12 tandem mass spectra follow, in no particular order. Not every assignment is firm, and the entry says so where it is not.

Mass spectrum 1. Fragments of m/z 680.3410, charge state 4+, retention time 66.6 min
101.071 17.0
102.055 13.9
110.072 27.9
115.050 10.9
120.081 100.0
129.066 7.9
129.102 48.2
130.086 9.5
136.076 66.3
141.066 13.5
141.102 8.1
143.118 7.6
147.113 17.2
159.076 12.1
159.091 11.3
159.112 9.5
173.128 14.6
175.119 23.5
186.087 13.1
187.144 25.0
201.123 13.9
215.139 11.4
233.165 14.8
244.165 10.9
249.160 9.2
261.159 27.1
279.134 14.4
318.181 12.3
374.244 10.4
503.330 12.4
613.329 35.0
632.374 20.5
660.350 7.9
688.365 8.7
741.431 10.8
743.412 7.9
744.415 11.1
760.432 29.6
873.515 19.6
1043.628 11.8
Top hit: GGADNQLNAHQEEYFGLLQESIKR selected as M+1, 0.85
Calculated mass: 2716.3205 Da
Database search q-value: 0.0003
Order taken from the database: D4-F15, G16-L17, S21-K23
Marked peaks:
101.071 → imm. Q
102.055 → imm. E
110.072 → imm. H
115.050 → b2
120.081 → imm. F
129.066 → int(GA)
136.076 → imm. Y
173.128 → int(SI-28)
175.119 → y1
186.087 → b3
201.123 → int(SI)
318.181 → int(FGL)
503.330 → y4
632.374 → y5
743.412 → y6-17
744.415 → y6-17 iso1
760.432 → y6
873.515 → y7
1043.628 → y9

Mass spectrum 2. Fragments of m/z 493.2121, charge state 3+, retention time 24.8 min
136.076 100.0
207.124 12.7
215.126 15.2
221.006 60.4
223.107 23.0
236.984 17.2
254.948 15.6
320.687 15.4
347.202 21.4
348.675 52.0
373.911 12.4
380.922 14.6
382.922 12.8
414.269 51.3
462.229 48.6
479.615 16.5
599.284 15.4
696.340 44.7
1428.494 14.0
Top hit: YSETDADPHN[+0.9840]ATR, 0.90
Calculated mass: 1476.6117 Da
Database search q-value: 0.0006
Order taken from the database: Y1-D7, A11-R13
Marked peaks:
136.076 → imm. Y
223.107 → a2
347.202 → y3
348.675 → y6(2+)
462.229 → y4
599.284 → y5
696.340 → y6

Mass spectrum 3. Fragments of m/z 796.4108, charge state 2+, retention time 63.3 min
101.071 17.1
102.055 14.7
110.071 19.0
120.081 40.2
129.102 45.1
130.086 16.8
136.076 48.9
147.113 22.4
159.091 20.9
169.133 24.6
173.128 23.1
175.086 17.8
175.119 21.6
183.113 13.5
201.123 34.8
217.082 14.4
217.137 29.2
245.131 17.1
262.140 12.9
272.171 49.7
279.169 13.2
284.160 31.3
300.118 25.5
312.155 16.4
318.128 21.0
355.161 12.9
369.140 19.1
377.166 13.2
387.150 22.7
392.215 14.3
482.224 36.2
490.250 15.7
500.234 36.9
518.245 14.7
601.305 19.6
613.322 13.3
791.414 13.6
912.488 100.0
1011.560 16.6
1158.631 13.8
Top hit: IMENAQLTSLIDDK selected as M+1, 0.90
Calculated mass: 1589.7971 Da
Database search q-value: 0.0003
Order taken from the database: I1-M2, E3-L7, T8-L10
Marked peaks:
101.071 → imm. Q
102.055 → imm. E
129.102 → y1-18
130.086 → y1-17
147.113 → y1
217.137 → a2
245.131 → b2
262.140 → y2
377.166 → y3
490.250 → y4
791.414 → y7

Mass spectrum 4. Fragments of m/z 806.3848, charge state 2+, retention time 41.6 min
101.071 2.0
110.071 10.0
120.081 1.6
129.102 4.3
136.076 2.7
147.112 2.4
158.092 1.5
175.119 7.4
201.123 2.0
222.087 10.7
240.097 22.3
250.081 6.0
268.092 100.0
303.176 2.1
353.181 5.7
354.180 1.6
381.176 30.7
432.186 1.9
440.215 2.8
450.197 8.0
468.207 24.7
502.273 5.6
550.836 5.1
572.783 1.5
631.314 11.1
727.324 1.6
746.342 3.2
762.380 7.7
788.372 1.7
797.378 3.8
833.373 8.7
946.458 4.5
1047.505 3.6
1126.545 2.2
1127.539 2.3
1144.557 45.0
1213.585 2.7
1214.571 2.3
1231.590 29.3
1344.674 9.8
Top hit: EHLSPTLSDEAQQR selected as M+1, 0.90
Calculated mass: 1609.7696 Da
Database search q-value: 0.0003
Order taken from the database: E1-H2, A11-Q12
Marked peaks:
101.071 → imm. Q
110.071 → imm. H
158.092 → y1-17
175.119 → y1
303.176 → y2
502.273 → y4
572.783 → y10(2+)
631.314 → y5
746.342 → y6
797.378 → prec-17(2+)
833.373 → y7
946.458 → y8
1047.505 → y9
1126.545 → y10-18
1127.539 → y10-17
1144.557 → y10
1213.585 → y11-18
1214.571 → y11-17
1231.590 → y11
1344.674 → y12

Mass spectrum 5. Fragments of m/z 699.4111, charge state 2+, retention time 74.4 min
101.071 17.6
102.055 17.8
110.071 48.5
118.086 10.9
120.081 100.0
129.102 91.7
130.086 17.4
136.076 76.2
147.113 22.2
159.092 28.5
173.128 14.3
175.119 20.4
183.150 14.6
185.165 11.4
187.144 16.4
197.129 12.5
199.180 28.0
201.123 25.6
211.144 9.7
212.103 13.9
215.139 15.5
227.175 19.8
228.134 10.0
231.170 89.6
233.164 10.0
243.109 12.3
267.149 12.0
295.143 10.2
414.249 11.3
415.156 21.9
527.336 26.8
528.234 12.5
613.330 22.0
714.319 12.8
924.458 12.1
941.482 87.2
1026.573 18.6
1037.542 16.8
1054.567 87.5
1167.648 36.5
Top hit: KVWINQGDIILV, 0.99
Calculated mass: 1396.8078 Da
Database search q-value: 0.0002
Order taken from the database: K1-W3, N5-D8
Marked peaks:
101.071 → imm. Q
118.086 → y1
159.092 → imm. W
211.144 → b2-17
231.170 → y2
414.249 → b3
415.156 → int(NQGD)
527.336 → b4
924.458 → b8-17
941.482 → b8
1026.573 → a9
1037.542 → b9-17
1054.567 → b9
1167.648 → b10

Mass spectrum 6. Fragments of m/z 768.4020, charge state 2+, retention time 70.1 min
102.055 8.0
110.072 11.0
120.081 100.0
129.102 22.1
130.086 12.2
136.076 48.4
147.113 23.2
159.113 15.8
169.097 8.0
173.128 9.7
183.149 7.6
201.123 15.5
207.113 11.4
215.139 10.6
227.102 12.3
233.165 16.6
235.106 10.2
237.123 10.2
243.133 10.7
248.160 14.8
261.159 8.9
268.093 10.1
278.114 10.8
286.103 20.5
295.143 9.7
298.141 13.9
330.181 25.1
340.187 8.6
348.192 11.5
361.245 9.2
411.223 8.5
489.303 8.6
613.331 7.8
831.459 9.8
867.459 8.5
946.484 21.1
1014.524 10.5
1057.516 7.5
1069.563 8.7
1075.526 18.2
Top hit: ISFLEN[+0.9840]NLDQLTK, 0.95
Calculated mass: 1534.7879 Da
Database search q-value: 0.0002
Order taken from the database: I1-S2, N7-D9
Marked peaks:
102.055 → imm. E
120.081 → imm. F
129.102 → y1-18
130.086 → y1-17
147.113 → y1
173.128 → a2
201.123 → b2
207.113 → int(SF-28)
215.139 → int(LT)
233.165 → int(FL-28)
235.106 → int(SF)
243.133 → int(LE)
248.160 → y2
261.159 → int(FL)
330.181 → b3-18
348.192 → b3
361.245 → y3
489.303 → y4
831.459 → y7
946.484 → y8
1057.516 → y9-18
1075.526 → y9

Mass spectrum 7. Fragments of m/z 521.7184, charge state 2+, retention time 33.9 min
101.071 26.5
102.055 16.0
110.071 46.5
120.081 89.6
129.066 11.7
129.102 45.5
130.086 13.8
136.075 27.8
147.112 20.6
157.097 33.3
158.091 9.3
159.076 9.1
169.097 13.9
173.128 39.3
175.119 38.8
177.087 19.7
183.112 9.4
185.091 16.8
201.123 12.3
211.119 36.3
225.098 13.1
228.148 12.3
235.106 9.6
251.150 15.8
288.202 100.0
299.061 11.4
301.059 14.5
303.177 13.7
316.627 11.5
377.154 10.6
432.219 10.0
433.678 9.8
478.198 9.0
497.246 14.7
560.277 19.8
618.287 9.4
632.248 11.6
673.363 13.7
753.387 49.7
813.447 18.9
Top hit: SPM[+15.9949]YSHFSA, 0.30
Marked peaks:
110.071 → imm. H
120.081 → imm. F
136.075 → imm. Y
157.097 → a2
159.076 → y2-18
177.087 → y2
185.091 → b2
433.678 → b7(2+)
478.198 → y8(2+)
632.248 → int(PM[+15.9949]YSH)

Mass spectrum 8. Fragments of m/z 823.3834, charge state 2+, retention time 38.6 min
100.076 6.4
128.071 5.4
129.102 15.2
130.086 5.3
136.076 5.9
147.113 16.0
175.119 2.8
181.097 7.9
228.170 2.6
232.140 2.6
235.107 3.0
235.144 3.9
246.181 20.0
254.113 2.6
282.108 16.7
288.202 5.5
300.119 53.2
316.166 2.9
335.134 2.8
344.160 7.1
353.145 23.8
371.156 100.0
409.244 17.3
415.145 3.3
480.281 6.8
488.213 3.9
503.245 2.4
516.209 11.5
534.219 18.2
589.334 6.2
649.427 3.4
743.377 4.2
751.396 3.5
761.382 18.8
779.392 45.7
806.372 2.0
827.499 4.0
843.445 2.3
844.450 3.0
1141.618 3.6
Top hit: SRSSRSHGTGGGGSGNGK, 0.35
Marked peaks:
129.102 → y1-18
130.086 → y1-17
147.113 → y1

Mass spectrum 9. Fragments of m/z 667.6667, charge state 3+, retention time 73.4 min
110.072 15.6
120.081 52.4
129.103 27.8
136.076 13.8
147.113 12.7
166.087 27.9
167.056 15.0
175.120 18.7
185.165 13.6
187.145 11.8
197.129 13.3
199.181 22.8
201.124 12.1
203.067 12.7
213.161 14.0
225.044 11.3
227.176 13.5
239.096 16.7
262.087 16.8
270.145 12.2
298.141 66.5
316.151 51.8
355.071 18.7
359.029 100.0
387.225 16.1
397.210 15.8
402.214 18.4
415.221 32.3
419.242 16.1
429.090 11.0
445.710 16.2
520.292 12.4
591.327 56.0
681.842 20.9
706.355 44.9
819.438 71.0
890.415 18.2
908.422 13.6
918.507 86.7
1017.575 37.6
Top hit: LADHQNQTIGVNALM[+15.9949]NVF, 0.60
Marked peaks:
110.072 → imm. H
120.081 → imm. F
166.087 → y1
445.710 → b8-18(2+)
681.842 → b13(2+)
890.415 → b8-18
908.422 → b8

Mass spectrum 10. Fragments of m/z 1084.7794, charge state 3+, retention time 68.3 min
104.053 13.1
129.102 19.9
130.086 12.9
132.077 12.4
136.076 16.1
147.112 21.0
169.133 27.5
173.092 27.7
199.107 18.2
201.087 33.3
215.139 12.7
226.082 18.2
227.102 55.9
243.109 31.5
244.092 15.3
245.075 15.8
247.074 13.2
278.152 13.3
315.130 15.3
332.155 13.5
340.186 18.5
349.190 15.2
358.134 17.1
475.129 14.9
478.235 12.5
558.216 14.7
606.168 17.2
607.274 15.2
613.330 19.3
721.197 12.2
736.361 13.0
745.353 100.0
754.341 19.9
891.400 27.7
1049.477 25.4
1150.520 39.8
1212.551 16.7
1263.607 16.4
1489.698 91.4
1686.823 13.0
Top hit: AENQN[+0.9840]SAMDMDEDDPVPEITSAHFEEAMK, 0.85; AENQ[+0.9840]NSAMDMDEDDPVPEITSAHFEEAMK, 0.05
These differ only in where the modification sits.
Calculated mass: 3251.3217 Da
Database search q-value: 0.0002
Order taken from the database: A1-E2, Q4-N5, S6-V16, P17-E18, S21-A22
Marked peaks under the best match:
104.053 → imm. M
129.102 → y1-18
130.086 → y1-17
147.112 → y1
173.092 → a2
199.107 → int(PE-28)
201.087 → b2
215.139 → int(IT)
226.082 → int(EN-18)
227.102 → int(PE)
243.109 → int(NQ)
244.092 → int(EN)
245.075 → int(DE)
247.074 → int(MD)
278.152 → y2
315.130 → b3
340.186 → int(PEI)
349.190 → y3
358.134 → int(NQN[+0.9840])
475.129 → int(DEDD)
478.235 → y4
558.216 → b5
607.274 → y5
745.353 → y13(2+)
754.341 → y6
891.400 → y7
1049.477 → y9
1150.520 → y10
1263.607 → y11
1489.698 → y13

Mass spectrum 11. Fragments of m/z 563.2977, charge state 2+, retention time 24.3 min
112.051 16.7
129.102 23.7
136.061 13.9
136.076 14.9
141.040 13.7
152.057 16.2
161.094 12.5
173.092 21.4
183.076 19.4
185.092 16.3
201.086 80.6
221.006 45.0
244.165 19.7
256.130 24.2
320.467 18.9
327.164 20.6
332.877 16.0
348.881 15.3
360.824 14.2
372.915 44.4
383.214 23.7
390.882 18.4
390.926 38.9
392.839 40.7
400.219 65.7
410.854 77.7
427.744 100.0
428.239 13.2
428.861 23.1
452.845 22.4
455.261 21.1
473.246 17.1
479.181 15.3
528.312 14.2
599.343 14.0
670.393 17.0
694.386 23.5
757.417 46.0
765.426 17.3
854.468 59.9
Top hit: EAAPSAAKPAAAA, 0.99
Calculated mass: 1124.5826 Da
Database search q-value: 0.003
Order taken from the database: E1-A2, P9-A11
Marked peaks:
161.094 → y2
173.092 → a2
183.076 → b2-18
201.086 → b2
256.130 → int(APS)
327.164 → int(AAPS)
400.219 → y5
427.744 → y10(2+)
455.261 → int(PSAAK)
528.312 → y6
599.343 → y7
670.393 → y8
757.417 → y9
854.468 → y10

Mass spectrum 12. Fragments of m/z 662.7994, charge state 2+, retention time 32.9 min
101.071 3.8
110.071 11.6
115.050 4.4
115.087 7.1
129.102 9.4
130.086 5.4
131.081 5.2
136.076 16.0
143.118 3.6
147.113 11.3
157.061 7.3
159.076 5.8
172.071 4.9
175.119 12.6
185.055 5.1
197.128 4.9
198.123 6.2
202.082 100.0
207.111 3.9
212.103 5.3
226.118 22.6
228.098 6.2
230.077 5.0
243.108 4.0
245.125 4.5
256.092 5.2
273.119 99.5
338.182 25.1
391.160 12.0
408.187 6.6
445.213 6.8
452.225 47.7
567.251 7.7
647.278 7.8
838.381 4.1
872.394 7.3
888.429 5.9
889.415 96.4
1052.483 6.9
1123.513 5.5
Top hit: SNAYPQPN[+0.9840]NYR, 0.95
Calculated mass: 1323.5844 Da
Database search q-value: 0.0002
Order taken from the database: S1-N2, P5-P7
Marked peaks:
101.071 → imm. Q
136.076 → imm. Y
175.119 → y1
185.055 → b2-17
198.123 → int(PQ-28)
202.082 → b2
226.118 → int(PQ)
230.077 → int(N[+0.9840]N)
245.125 → a3
256.092 → b3-17
273.119 → b3
338.182 → y2
445.213 → y7(2+)
452.225 → y3
567.251 → y4
647.278 → y5-17
872.394 → y7-17
889.415 → y7
1052.483 → y8
1123.513 → y9

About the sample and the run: Sample: Drosophila melanogaster. Peptides were produced with trypsin as the protease. Run on Q Exactive, fragmented with HCD.